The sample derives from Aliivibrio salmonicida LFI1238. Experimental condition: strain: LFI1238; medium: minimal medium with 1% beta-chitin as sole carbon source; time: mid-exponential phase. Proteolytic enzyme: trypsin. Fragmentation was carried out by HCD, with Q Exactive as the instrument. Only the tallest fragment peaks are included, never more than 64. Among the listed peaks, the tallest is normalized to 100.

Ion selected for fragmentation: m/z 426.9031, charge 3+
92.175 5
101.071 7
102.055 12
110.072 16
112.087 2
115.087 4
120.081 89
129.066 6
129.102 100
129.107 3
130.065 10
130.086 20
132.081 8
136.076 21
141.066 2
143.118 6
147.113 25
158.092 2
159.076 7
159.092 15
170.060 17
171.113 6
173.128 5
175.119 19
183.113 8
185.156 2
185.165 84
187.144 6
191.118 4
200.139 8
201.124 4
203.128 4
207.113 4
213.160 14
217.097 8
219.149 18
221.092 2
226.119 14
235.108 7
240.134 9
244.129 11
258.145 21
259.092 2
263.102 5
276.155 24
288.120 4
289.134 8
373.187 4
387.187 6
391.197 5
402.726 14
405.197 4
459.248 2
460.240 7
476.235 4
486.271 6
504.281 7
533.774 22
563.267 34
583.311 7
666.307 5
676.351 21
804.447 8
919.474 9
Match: IVFDKISAEEK
Assignment confidence: confident, 99%
PTMs: none; Molecular formula: C58H95N13O19; Calculated mass: 1277.6867 Da; Share of listed intensity explained: 70%; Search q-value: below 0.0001; Protein match: Methyl-accepting chemotaxis protein (VSAL_II0170, B6EQF2); Location: 162-172; Species: Aliivibrio salmonicida; Neutral mass: 1277.687 Da; Order taken from the database: none
Marked peaks: 129.102 [y1-H2O]; 120.081 [imm. F]; 185.165 [a2]; 563.267 [y5]; 147.113 [y1]; 276.155 [y2]; 533.774 [y9++]; 258.145 [y2-H2O]; 676.351 [y6]; 130.086 [y1-NH3]; 213.160 [b2]; 402.726 [y7++]; 102.055 [imm. E]; 244.129 [DK internal]; 919.474 [y8]; 183.113 [IS-H2O internal]; 804.447 [y7]; 460.240 [y8++]; 159.076 [SA internal]; 235.108 [FD-CO internal]; 583.311 [y10++]; 504.281 [FDKI internal]; 387.187 [y3-H2O]; 263.102 [FD internal]; 173.128 [IS-CO internal]; 391.197 [FDK internal]; 476.235 [y4]; 201.124 [IS internal]; 405.197 [y3]; 288.120 [SAE internal]; 141.066 [SA-H2O internal]; 259.092 [EE internal]